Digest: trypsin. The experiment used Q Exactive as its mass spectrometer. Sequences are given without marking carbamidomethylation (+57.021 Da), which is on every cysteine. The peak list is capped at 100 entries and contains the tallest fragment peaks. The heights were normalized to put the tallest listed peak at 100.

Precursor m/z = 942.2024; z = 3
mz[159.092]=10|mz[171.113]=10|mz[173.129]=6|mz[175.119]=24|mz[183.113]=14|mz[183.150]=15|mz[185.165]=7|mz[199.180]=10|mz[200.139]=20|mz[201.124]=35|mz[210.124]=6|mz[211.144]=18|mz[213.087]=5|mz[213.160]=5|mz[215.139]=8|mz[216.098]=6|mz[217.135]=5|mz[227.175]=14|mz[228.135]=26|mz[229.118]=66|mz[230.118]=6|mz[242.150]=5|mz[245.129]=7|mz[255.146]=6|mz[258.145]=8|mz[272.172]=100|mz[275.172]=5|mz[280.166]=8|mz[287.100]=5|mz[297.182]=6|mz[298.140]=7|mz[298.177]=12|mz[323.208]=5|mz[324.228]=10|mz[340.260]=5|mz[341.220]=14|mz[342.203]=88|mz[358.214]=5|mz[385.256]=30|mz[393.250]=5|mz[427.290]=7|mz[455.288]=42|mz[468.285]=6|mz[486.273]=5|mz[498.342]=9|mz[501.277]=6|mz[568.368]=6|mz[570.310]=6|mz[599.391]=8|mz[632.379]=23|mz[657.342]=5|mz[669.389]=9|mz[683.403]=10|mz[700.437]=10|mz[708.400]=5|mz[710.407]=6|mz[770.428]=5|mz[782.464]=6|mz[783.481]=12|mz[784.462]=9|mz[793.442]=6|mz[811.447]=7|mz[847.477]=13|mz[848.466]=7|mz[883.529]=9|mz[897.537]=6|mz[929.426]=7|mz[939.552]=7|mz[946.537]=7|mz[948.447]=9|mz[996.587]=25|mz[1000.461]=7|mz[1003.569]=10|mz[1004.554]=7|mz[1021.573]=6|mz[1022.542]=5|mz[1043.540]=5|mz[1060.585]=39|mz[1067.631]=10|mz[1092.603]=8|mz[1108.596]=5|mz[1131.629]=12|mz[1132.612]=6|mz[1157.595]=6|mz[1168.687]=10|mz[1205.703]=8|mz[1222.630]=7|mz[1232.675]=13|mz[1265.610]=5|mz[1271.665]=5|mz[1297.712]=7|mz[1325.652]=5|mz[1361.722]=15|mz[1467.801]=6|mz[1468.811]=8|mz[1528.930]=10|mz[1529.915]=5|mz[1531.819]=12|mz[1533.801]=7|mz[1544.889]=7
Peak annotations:
175.119,y1
272.172,y2
385.256,y3
498.342,y4
599.391,y5
700.437,y6
847.477,y7
946.537,y8
1003.569,y9
1060.585,y10
1131.629,y11
1232.675,y12
1361.722,y13
1531.819,y15
229.118,b2
342.203,b3
455.288,b4
568.368,b5
683.403,b6
782.464,b7
883.529,b8
255.146,y2-17
996.587,y10-64
1043.540,y10-17
1067.631,y11-64
1297.712,y13-64
201.124,a2
427.290,a4
171.113,internal LG
183.150,internal PL-28
199.180,internal LL-28
211.144,internal PL
215.139,internal TL
227.175,internal LL
258.145,internal SLG
280.166,internal VTP-18
298.177,internal VTP
324.228,internal LIP
340.260,internal LLL
468.285,internal PLSLG
Peptide candidates:
1. DLLLLDVTPLSLGLETAGGVM(+15.99)TTLIPR (0.99)
Mods: oxidation on M21; Share of listed intensity explained: 62%; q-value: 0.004; Precursor neutral mass: 2823.585 Da; Peptide ends: one end was not made by the enzyme; Stretches of unproven order: D1-L2, P9-L12, G13-L14